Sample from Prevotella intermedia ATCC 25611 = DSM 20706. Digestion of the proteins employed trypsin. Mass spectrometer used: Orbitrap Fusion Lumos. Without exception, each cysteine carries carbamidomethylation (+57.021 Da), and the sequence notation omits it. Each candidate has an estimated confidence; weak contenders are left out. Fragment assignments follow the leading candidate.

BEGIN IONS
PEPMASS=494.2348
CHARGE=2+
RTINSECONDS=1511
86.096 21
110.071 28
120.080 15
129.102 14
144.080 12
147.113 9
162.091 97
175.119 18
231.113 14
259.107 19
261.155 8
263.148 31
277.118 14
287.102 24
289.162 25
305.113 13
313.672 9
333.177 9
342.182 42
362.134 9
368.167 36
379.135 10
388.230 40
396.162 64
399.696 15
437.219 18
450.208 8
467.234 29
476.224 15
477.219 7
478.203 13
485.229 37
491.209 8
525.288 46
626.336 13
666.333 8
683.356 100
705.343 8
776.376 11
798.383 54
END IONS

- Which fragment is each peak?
  175.119 (y1), 289.162 (y2), 388.230 (y3), 525.288 (y4), 263.148 (y4(2+)), 626.336 (y5), 313.672 (y5(2+)), 683.356 (y6), 342.182 (y6(2+)), 798.383 (y7), 399.696 (y7(2+)), 305.113 (b2), 362.134 (b3), 666.333 (y6-NH3), 333.177 (y6-H2O(2+)), 287.102 (b2-H2O), 162.091 (a1), 277.118 (a2), 485.229 (parent-H2O(2+)), 110.071 (imm(H)), 120.080 (imm(F))

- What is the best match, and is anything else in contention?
  * [Acetyl]-FDGTHVNR (confidence 0.90)

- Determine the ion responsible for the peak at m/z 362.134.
  m/z 362.134 is identified as b3, representing the first 3 residues (FDG), charge 1+.

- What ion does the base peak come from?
  The peak at m/z 683.356 is assigned to y6, which represents the last 6 residues (GTHVNR), charge 1+.

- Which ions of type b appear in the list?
  b2 and b3.